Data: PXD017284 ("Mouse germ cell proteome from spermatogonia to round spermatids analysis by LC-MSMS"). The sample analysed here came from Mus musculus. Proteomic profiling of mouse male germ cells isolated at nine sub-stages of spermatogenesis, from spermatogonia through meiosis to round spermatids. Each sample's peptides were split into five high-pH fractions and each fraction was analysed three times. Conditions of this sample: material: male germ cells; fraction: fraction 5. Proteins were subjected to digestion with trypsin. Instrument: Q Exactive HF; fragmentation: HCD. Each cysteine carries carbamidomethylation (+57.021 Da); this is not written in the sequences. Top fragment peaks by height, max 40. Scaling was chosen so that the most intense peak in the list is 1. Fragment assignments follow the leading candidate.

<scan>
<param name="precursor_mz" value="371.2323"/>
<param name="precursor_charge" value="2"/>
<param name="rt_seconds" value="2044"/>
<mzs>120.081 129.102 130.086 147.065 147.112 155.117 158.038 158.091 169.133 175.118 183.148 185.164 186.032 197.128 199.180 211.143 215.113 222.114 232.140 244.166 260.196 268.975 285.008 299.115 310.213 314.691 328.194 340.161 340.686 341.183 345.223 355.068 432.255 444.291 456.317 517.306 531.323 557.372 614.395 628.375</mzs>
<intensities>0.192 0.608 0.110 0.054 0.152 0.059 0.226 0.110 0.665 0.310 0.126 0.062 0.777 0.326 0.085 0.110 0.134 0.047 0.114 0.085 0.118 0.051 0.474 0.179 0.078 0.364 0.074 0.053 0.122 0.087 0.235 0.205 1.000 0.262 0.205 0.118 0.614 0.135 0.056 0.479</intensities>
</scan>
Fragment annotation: y1 +R = 175.118, y2 +G = 232.140, y3 +L = 345.223, y4 +S = 432.255, y5 +V = 531.323, y6 +P = 628.375, y6(2+) = 314.691, b2 +IP = 211.143, b3 +V = 310.213, y1-NH3 = 158.091, y2-NH3 = 215.113, y3-NH3 = 328.194, a2 = 183.148, int PV-CO = 169.133, int PV = 197.128
Candidate: IPVSLGR, probability 0.99
Elemental formula: C33H60N10O9; Theoretical neutral mass: 740.4545 Da; Precursor error: -6.0 ppm; Share of listed intensity explained: 51%; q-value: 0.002; Species: Mus musculus; Order taken from the database: none